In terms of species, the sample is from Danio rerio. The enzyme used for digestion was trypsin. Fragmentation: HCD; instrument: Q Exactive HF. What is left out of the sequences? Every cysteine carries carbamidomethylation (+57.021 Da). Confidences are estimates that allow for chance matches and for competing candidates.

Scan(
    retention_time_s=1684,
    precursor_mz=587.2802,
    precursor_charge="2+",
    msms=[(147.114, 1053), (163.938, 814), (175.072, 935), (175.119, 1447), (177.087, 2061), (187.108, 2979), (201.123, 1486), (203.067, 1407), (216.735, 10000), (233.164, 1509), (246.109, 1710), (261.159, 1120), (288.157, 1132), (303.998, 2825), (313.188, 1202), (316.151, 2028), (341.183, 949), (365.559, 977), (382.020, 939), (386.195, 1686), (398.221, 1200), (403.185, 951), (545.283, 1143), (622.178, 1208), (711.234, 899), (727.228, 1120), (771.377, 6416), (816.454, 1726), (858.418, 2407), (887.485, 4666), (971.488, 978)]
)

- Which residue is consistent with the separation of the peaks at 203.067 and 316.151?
  The peaks are 113.084 apart, matching leucine or isoleucine (L/I) with residue mass 113.084.

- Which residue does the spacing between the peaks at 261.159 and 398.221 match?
  For a gap of 137.062, the match is histidine (H), with residue mass 137.059.

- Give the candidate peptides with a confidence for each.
  SDLSPEFHNK
Posterior probability: 99%
Runners-up: nothing close

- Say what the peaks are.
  [(147.11, "y1"), (175.07, "a2"), (203.07, "b2"), (261.16, "y2"), (288.16, "a3"), (316.15, "b3"), (386.20, "y6++"), (398.22, "y3"), (403.19, "b4"), (545.28, "y4"), (771.38, "y6"), (858.42, "y7"), (971.49, "y8")]

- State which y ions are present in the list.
  y1, y2, y3, y4, y6, y7 and y8.